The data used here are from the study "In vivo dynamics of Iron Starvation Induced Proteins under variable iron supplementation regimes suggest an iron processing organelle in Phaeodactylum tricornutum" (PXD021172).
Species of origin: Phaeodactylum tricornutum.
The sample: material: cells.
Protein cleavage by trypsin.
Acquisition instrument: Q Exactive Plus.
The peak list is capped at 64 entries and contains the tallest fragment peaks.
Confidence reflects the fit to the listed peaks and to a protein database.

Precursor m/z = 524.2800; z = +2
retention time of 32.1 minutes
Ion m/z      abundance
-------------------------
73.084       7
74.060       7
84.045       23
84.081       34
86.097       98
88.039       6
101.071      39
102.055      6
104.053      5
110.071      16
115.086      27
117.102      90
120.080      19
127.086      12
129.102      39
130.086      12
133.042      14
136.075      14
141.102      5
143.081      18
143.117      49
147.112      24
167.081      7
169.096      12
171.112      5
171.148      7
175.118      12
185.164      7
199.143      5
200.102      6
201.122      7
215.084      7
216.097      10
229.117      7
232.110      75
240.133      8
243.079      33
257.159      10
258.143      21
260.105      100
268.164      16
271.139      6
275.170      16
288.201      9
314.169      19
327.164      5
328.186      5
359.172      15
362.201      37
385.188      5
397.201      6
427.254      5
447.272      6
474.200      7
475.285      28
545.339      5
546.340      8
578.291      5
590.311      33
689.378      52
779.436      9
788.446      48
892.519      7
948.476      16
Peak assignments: 147.112 [y1] | 275.170 [y2] | 362.201 [y3] | 475.285 [y4] | 590.311 [y5] | 689.378 [y6] | 788.446 [y7] | 948.476 [y8] | 260.105 [b2] | 359.172 [b3] | 129.102 [y1-H2O] | 130.086 [y1-NH3] | 257.159 [y2-H2O] | 258.143 [y2-NH3] | 232.110 [a2] | 171.148 [internal VV-CO] | 199.143 [internal VV] | 201.122 [internal LS] | 216.097 [internal SQ] | 229.117 [internal DL] | 314.169 [internal VVD] | 328.186 [internal VDL] | 427.254 [internal VVDL] | 474.200 [internal C[Carbamidomethyl]VVD] | 84.045 [immonium Q-NH3] | 84.081 [immonium K-NH3] | 86.097 [immonium L/I] | 88.039 [immonium D] | 101.071 [immonium Q] | 133.042 [immonium C(cam)]
Match: VC[Carbamidomethyl]VVDLSQK
Confidence: almost certain, 99%
Alternatives: none close
Theoretical neutral mass: 1046.5430 Da; Error: +2.3 ppm; Matched intensity: 64%; Backbone bonds with an ion: 8 of 8; Protein: UDP-glucose 6-dehydrogenase (PTTT1_LOCUS43523, A0A8J9SGH1); Measured neutral mass: 1046.545 Da